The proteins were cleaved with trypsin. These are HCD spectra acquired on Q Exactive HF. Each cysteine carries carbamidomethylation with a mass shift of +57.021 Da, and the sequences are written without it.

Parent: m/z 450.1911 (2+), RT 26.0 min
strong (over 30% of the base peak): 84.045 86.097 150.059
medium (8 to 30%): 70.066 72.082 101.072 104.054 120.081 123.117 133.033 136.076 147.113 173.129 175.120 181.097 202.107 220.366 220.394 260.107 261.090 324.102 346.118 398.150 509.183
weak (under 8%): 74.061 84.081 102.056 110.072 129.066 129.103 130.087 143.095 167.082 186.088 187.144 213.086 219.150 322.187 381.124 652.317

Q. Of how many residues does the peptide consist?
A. The peptide has 7 residues.

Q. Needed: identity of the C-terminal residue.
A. The residue is methionine (M).

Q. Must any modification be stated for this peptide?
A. Modifications to report: none.

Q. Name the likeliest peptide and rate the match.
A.
* YCGQLQM (confidence 0.90)

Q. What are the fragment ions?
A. [(84.045, "Imm-Q-NH3"), (86.097, "Imm-L/I"), (101.072, "Imm-Q"), (104.054, "Imm-M"), (136.076, "Imm-Y"), (150.059, "y1"), (186.088, "int GQ"), (260.107, "y2-H2O"), (261.090, "y2-NH3"), (324.102, "b2"), (346.118, "int CGQ"), (381.124, "b3"), (509.183, "b4")]

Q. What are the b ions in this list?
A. b2, b3 and b4.

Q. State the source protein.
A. Keratin, type I cytoskeletal 9 (KRT9, P35527, Homo sapiens), residues 405 to 411.